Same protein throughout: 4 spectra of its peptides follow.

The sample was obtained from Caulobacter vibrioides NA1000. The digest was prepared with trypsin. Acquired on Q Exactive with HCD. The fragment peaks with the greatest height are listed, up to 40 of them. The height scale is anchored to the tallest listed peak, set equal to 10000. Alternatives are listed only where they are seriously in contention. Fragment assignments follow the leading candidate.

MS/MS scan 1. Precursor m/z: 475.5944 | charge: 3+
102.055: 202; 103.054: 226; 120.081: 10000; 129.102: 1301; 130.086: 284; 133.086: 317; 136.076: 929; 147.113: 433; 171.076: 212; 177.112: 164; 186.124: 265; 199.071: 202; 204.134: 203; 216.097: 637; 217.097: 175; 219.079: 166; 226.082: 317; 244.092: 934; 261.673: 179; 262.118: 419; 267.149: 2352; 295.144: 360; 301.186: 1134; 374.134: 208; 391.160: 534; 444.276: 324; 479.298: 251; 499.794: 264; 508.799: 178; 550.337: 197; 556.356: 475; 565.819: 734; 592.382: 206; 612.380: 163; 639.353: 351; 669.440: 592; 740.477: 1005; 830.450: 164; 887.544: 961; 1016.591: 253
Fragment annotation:
- y1, 147.11
- y2, 204.13
- y3, 301.19
- y5, 556.36
- y6, 669.44
- y7, 740.48
- y8, 887.54
- y8^2+, 444.28
- y9, 1016.59
- y9^2+, 508.80
- y10^2+, 565.82
- y11^2+, 639.35
- b2, 295.14
- y1-18, 129.10
- y1-17, 130.09
- y2-18, 186.12
- y9-18^2+, 499.79
- a2, 267.15
- int. NE-28, 216.10
- int. NE-18, 226.08
- int. NE, 244.09
- int. FN, 262.12
- int. FNE, 391.16
- E immonium, 102.06
- F immonium, 120.08
Candidate: FFNEFAIRVPGK, 0.99

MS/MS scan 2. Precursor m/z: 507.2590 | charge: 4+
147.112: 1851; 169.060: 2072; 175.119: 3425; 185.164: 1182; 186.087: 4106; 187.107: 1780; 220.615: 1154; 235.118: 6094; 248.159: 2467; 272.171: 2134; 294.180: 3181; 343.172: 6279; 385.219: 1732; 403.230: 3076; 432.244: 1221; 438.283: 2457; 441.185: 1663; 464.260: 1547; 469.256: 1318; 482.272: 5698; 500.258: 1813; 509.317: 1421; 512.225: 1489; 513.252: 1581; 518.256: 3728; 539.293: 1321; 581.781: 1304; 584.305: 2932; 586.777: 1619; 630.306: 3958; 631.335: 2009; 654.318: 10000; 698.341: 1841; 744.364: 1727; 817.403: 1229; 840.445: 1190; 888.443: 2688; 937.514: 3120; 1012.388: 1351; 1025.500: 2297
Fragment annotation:
- y1, 175.12
- y3, 403.23
- y4, 518.26
- y5, 631.34
- y7, 817.40
- y8, 888.44
- y9, 1025.50
- y9^2+, 513.25
- y10^2+, 581.78
- y11^2+, 630.31
- y13^2+, 744.36
- b3, 343.17
- b4^2+, 220.62
- b5, 539.29
- b6, 654.32
- b13^2+, 698.34
- y3-18, 385.22
- int. PH, 235.12
Candidate: RDAPVDLPHHAGELDVER, 0.99

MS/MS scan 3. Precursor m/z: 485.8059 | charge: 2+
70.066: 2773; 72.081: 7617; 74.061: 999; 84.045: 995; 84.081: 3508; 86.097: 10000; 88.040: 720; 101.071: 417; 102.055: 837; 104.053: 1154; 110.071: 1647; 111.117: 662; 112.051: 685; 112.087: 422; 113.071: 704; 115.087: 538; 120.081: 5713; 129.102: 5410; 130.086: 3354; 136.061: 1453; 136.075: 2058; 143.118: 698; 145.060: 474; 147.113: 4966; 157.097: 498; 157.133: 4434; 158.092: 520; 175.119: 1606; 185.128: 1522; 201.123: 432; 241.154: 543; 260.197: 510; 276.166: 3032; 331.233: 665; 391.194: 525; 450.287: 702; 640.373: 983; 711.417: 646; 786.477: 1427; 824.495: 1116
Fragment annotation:
- y1, 147.11
- y2, 260.20
- y3, 331.23
- y7, 786.48
- y8^2+, 450.29
- b2, 185.13
- b6, 640.37
- b7, 711.42
- b8, 824.50
- y1-18, 129.10
- y1-17, 130.09
- a2, 157.13
- K-17 immonium, 84.08
- L/I immonium, 86.10
- D immonium, 88.04
- R-17 immonium, 112.09
Candidate: ALALRDALK, 0.99

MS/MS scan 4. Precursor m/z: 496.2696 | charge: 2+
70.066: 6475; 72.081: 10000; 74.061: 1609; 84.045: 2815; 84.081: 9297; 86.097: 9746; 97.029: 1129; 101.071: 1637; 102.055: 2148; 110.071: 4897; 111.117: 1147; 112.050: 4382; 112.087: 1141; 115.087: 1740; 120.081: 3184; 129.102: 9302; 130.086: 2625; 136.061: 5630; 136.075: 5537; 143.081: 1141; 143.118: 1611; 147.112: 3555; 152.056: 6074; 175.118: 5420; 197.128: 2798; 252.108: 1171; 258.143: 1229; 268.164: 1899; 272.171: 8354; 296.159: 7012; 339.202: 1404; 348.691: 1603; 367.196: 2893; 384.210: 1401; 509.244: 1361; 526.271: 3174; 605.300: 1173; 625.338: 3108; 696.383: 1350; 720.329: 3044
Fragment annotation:
- y1, 147.11
- y4, 526.27
- y5, 625.34
- y6, 696.38
- y6^2+, 348.69
- y7^2+, 384.21
- b3, 296.16
- b4, 367.20
- y1-18, 129.10
- y1-17, 130.09
- y2-17, 258.14
- y4-17, 509.24
- a1, 84.05
- a2, 197.13
- a3, 268.16
- a4, 339.20
- int. AA-28, 115.09
- int. AA, 143.08
- int. NH, 252.11
- V immonium, 72.08
- K-17 immonium, 84.08
- L/I immonium, 86.10
- Q immonium, 101.07
- H immonium, 110.07
Candidate: (pyro)-QLAAVNHQK, 0.99

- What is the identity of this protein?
  Probable glycine dehydrogenase (decarboxylating) subunit 1 (gcvPA, B8H4V4).

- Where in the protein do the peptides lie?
  RDAPVDLPHHAGELDVER (36-53), QLAAVNHQK (350-358), ALALRDALK (359-367), FFNEFAIRVPGK (379-390).

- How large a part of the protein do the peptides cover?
  Of 448 residues, they cover 48 (11%).